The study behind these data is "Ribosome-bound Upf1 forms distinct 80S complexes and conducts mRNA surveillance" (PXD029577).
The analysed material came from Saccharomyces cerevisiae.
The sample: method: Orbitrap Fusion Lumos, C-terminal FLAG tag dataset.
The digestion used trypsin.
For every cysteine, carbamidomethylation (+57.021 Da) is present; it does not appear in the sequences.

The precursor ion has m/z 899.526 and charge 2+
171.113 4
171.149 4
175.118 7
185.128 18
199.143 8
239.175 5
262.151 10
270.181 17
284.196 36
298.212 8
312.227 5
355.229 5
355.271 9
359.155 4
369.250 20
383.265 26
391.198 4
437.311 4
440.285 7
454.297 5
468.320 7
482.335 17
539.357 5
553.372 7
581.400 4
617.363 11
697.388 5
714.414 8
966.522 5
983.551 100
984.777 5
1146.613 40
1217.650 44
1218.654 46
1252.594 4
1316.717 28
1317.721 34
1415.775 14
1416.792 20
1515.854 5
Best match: IAVVVVAYPATPLIESR
Conf.: near certain, 99%
Elemental formula: C84H140N20O23
Order not fixed by the main ion series: I1-A2, P9-T11
Ion assignments: int. AV 171.113, int. VV-CO 171.149, y1 175.118, b2 185.128, int. VV 199.143, y2 262.151, int. AVV 270.181, b3 284.196, int. VVV 298.212, a4 355.271, int. AVVV 369.250, b4 383.265, y3 391.198, b5 482.335, b6 581.400, y5 617.363, y6-NH3 697.388, y6 714.414, y9-NH3 966.522, y9 983.551, y10 1146.613, y11 1217.650, y11 13C 1218.654, y12 1316.717, y12 13C 1317.721, y13 1415.775